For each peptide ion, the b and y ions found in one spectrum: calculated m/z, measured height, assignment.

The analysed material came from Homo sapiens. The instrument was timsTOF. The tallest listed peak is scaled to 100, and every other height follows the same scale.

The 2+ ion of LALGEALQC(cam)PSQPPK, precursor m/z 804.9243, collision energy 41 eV
341.218  57 [y3], 484.277  78 [b5], 556.309  85 [y5], 653.362  93 [y6], 668.398  100 [b7],
813.392  61 [y7], 941.451  94 [y8], 1054.535  47 [y9], 1125.572  54 [y10]

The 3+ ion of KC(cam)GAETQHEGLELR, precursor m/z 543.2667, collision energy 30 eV
294.179  36 [y5²⁺], 346.154  32 [b3], 417.246  66 [y3], 427.230  35 [y7²⁺], 456.703  20 [b8²⁺],
521.225  65 [b9²⁺], 530.330  33 [y4], 546.234  54 [b5], 587.351  100 [y5], 647.282  29 [b6],
670.334  57 [y12²⁺], 716.394  28 [y6], 750.349  52 [y13²⁺], 775.340  27 [b7], 853.453  40 [y7],
1041.442  24 [b9], 1082.559  29 [y9], 1211.547  22 [b11], 1211.601  19 [y10], 1339.660  5 [y12]

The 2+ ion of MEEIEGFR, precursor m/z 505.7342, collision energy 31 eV
261.090  33 [b2], 379.209  80 [y3], 508.251  55 [y4], 621.336  39 [y5], 750.378  100 [y6],
879.421  61 [y7]

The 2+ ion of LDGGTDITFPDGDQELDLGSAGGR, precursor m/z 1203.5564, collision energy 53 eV
444.209  100 [b5], 504.252  69 [y6], 672.320  61 [b7], 732.363  60 [y8], 773.368  89 [b8],
920.436  19 [b9]

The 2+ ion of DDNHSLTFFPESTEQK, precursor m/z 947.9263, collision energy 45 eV
275.171  54 [y2], 482.163  22 [b4], 569.195  100 [b5], 592.294  42 [y5], 682.279  49 [b6],
783.327  70 [b7], 818.389  59 [y7], 1112.526  45 [y9], 1213.573  32 [y10]

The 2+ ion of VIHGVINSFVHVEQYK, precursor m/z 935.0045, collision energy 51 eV
350.219  41 [b3], 407.240  19 [b4], 438.235  22 [y3], 506.309  100 [b5], 567.277  46 [y4],
619.393  30 [b6], 666.346  32 [y5], 733.436  24 [b7], 803.405  17 [y6], 820.468  40 [b8],
902.473  12 [y7], 1066.604  15 [b10], 1136.573  10 [y9], 1203.663  42 [b11], 1250.616  21 [y10],
1363.700  11 [y11], 1462.769  27 [y12]

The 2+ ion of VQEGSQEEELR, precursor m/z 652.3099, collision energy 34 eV
357.177  43 [b3], 414.198  78 [b4], 417.246  64 [y3], 501.230  36 [b5], 546.288  53 [y4],
629.289  28 [b6], 675.331  39 [y5], 803.389  83 [y6], 890.421  42 [y7], 947.443  97 [y8],
1076.485  49 [y9], 1129.501  39 [b10], 1204.544  100 [y10]

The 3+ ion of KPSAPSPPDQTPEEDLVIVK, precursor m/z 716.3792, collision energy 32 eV
313.187  61 [b3], 503.254  40 [b10²⁺], 521.295  100 [y9²⁺], 553.777  81 [b11²⁺], 568.309  55 [b6],
665.362  90 [b7], 877.441  24 [b9], 894.936  29 [b17²⁺], 1041.583  68 [y9], 1106.548  33 [b11]

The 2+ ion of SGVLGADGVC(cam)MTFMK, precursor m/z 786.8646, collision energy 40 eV
244.129  65 [b3], 414.235  53 [b5], 425.222  78 [y3], 526.269  100 [y4], 600.299  17 [b7],
657.310  58 [y5], 657.320  74 [b8], 756.389  47 [b9], 817.341  8 [y6], 973.430  39 [y8],
1088.457  46 [y9], 1159.495  25 [y10], 1216.516  84 [y11]

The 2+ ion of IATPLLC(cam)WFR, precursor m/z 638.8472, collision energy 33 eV
508.267  100 [y3], 609.397  94 [b6], 668.297  19 [y4], 781.381  76 [y5], 894.465  94 [y6],
991.518  68 [y7], 1092.566  14 [y8], 1163.603  29 [y9]